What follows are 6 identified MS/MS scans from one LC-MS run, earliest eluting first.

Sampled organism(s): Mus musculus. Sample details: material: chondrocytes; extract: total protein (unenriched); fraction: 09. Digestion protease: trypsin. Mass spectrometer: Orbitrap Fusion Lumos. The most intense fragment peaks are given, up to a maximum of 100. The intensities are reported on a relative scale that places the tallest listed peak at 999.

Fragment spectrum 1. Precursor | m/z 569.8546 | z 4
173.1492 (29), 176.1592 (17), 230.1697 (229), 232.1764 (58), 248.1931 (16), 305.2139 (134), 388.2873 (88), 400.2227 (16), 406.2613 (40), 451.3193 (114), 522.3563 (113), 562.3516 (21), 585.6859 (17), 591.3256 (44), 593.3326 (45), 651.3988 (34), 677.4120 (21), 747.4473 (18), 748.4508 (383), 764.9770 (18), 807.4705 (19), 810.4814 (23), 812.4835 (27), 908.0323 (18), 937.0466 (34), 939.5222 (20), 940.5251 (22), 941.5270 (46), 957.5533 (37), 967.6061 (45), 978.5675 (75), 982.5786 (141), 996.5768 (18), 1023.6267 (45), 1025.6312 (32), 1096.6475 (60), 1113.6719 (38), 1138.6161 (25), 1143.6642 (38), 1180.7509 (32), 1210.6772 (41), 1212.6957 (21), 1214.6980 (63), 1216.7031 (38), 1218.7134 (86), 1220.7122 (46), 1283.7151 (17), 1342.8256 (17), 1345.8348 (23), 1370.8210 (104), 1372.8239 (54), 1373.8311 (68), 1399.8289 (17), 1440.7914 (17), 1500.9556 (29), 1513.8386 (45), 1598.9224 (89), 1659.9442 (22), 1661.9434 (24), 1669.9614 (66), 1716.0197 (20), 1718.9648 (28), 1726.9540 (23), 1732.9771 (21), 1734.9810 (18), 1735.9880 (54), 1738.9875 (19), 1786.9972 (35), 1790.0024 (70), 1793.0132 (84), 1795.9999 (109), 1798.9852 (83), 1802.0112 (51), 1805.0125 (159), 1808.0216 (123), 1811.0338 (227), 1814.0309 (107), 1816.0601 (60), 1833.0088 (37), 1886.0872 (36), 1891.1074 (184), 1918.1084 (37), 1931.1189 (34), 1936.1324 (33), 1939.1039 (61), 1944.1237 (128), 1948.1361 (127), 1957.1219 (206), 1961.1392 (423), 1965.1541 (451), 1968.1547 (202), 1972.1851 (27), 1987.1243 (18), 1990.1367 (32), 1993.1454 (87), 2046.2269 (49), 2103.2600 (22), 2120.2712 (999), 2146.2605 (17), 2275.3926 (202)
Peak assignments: 305.21 cleaved tag, 406.26 b1, 451.32 y1, 522.36 y2, 585.69 b7^3, 651.40 y3, 748.45 y4, 764.98 b5^2, 967.61 b3, 1096.65 b4, 1180.75 y5
What it could be: {"[TMTpro]-TK[TMTpro]EEK[TMTpro]PEAK[TMTpro]": "90%"}

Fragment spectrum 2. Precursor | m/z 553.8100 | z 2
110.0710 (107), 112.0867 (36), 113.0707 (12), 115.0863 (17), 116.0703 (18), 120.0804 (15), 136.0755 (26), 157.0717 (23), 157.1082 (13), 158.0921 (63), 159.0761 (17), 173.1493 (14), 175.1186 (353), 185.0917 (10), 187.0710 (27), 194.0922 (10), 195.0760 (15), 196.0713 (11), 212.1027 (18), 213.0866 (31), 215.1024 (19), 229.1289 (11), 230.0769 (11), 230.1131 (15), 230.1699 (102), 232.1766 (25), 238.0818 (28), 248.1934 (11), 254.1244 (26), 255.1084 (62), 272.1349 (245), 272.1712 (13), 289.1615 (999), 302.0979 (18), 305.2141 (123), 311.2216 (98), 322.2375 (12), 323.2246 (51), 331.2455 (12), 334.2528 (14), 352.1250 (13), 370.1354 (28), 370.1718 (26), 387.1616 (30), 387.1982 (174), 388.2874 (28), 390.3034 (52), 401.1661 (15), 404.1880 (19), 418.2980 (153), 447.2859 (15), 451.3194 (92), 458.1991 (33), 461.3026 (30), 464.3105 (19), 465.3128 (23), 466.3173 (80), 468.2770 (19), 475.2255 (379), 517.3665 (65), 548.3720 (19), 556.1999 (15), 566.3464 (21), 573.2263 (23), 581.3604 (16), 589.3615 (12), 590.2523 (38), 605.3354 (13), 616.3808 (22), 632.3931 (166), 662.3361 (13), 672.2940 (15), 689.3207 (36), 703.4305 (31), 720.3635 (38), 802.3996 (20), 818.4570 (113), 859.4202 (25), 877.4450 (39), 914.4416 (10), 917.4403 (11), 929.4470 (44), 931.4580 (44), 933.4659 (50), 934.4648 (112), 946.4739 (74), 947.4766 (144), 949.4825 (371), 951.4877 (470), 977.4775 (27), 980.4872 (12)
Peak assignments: 112.09 immonium R-NH3, 157.11 y1-H2O, 158.09 y1-NH3, 159.08 int DA-CO, 175.12 y1, 187.07 int DA, 215.10 int VD, 230.08 int DN, 272.13 y2-NH3, 289.16 y2, 302.10 int DAD, 305.21 cleaved tag, 387.16 y3-NH3, 390.30 a1, 401.17 int VDAD, 404.19 y3, 418.30 b1, 458.20 y4-NH3, 475.23 y4, 517.37 b2, 573.23 y5-NH3, 590.25 y5, 632.39 b3, 672.29 y6-NH3, 689.32 y6, 703.43 b4, 818.46 b5
What it could be: {"[TMTpro]-LVDADNR": "99%"}

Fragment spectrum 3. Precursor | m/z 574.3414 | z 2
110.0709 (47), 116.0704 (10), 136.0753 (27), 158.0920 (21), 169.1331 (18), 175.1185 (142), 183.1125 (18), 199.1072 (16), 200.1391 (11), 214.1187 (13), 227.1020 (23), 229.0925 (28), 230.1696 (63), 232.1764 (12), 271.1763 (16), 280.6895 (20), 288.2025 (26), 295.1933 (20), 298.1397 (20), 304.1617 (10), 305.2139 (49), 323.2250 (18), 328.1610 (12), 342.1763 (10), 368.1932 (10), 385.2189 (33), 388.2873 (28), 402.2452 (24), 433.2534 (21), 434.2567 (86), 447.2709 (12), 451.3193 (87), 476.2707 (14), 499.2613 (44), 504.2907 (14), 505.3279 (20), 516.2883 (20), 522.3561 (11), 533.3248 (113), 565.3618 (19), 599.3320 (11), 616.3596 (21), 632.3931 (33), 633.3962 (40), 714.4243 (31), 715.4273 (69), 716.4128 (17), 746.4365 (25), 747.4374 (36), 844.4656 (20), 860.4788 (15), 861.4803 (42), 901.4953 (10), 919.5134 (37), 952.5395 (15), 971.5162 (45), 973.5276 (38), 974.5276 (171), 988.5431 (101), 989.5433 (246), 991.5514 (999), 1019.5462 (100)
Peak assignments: 158.09 y1-NH3, 175.12 y1, 271.18 y2-NH3, 288.20 y2, 305.21 cleaved tag, 385.22 y3-NH3, 402.25 y3, 434.26 b1, 499.26 y4-NH3, 505.33 a2, 516.29 y4, 533.32 b2, 632.39 b3, 714.42 y6, 746.44 b4, 860.48 b5
What it could be: {"[TMTpro]-EVVNNIR": "99%"}

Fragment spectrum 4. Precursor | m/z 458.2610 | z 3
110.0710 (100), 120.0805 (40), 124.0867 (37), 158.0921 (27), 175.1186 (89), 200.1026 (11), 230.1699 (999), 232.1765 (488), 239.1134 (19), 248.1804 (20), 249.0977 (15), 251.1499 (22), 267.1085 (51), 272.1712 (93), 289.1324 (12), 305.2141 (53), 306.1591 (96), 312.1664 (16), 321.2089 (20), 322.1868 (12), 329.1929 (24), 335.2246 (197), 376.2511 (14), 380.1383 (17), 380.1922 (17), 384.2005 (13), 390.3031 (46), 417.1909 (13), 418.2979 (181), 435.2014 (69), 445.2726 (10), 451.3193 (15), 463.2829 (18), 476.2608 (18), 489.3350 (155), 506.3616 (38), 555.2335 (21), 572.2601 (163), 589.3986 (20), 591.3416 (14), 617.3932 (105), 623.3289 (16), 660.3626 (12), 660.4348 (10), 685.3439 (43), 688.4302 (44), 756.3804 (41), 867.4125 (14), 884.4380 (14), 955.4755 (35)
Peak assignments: 110.07 immonium H, 158.09 y1-NH3, 175.12 y1, 289.13 y2-NH3, 305.21 cleaved tag, 306.16 y2, 322.19 int ALH, 380.19 int LHE, 390.30 a1, 417.19 y3-H2O, 418.30 b1, 435.20 y3, 489.34 b2, 555.23 y4-NH3, 572.26 y4, 589.40 a3, 617.39 b3, 660.43 a4, 685.34 y5, 688.43 b4, 756.38 y6, 867.41 y7-NH3, 884.44 y7, 955.48 y8
What it could be: {"[TMTpro]-LAQALHEMR": "99%"}

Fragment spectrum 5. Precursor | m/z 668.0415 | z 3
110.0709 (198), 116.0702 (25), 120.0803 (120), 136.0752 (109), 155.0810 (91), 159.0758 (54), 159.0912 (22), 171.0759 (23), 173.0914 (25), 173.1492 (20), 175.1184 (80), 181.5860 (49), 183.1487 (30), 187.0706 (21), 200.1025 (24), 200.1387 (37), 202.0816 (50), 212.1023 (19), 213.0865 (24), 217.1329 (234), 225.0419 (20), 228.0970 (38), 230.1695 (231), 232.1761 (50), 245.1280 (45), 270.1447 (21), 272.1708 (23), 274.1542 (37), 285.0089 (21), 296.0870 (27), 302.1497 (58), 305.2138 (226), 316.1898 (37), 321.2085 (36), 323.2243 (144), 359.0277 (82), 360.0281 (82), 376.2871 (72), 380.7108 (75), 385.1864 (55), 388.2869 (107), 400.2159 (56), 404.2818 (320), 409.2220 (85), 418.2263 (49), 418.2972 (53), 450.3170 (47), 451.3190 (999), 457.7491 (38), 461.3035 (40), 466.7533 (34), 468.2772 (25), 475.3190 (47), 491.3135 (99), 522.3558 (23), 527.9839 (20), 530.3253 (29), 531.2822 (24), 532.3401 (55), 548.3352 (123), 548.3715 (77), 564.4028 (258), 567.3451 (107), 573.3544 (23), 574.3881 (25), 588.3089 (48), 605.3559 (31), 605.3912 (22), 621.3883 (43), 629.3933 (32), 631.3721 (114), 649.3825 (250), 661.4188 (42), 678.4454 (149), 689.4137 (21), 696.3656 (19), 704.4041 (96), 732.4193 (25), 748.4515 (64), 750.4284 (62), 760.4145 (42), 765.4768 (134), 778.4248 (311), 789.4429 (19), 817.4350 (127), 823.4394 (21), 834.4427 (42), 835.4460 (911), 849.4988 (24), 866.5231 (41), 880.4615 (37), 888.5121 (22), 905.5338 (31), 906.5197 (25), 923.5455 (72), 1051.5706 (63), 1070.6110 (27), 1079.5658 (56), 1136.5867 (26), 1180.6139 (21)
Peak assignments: 120.08 immonium F, 155.08 int GP, 159.08 int GT, 187.07 int EG, 202.08 int SN, 217.13 int PF-CO, 245.13 int PF, 302.15 int GPF, 305.21 cleaved tag, 376.29 a1, 404.28 b1, 451.32 y1, 491.31 b2, 530.33 b3-H2O, 548.34 b3, 564.40 y2, 621.39 a4, 631.37 b4-H2O, 649.38 b4, 661.42 y3-NH3, 678.45 y3, 748.45 y4-NH3, 750.43 a5, 760.41 b5-H2O, 765.48 y4, 778.42 b5, 817.44 b6-H2O, 835.45 b6, 849.50 y5-NH3, 866.52 y5, 905.53 y6-H2O, 906.52 y6-NH3, 923.55 y6, 1051.57 a8, 1070.61 y7, 1079.57 b8, 1136.59 b9
What it could be: {"[TMTpro]-VSGTEGPFGTSNIK[TMTpro]": "99%"}

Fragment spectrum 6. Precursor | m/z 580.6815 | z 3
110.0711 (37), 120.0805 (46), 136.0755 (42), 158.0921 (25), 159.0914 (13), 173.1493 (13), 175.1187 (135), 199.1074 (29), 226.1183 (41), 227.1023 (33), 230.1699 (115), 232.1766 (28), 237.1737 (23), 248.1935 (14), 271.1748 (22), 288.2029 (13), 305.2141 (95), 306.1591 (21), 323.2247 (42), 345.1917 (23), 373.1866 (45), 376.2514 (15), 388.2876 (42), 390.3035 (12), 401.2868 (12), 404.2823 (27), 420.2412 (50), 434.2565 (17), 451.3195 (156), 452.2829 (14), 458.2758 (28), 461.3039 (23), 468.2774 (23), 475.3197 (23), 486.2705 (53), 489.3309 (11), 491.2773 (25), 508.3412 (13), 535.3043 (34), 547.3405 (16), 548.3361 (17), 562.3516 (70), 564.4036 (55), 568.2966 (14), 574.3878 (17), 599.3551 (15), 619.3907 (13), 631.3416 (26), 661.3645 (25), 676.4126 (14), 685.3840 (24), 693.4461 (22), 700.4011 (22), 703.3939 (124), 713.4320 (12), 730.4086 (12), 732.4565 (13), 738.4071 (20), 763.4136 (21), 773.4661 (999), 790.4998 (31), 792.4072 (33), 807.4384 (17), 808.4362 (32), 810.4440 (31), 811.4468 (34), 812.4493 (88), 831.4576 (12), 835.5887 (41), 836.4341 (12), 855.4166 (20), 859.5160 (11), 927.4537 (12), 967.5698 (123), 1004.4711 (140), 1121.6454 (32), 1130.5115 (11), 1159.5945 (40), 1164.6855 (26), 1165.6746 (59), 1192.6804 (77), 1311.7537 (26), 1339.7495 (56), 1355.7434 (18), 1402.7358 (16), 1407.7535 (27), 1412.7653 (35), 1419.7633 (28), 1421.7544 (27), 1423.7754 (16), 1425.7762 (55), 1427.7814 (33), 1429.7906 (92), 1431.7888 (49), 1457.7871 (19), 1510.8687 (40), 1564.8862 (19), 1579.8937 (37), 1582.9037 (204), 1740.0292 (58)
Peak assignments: 120.08 immonium F, 158.09 y1-NH3, 175.12 y1, 226.12 int PGA, 271.17 y2-NH3, 288.20 y2, 305.21 cleaved tag, 373.19 int PGAF, 401.29 y3, 420.24 b1, 486.27 int PGAFL, 599.36 int PGAFLI, 619.39 y5, 676.41 y6, 773.47 y7, 967.57 b3, 1121.65 b5, 1164.69 a6, 1192.68 b6, 1311.75 a7, 1339.75 b7, 1740.03 prec
What it could be: {"[TMTpro]-DK[TMTpro]DPGAFLIR": "99%"}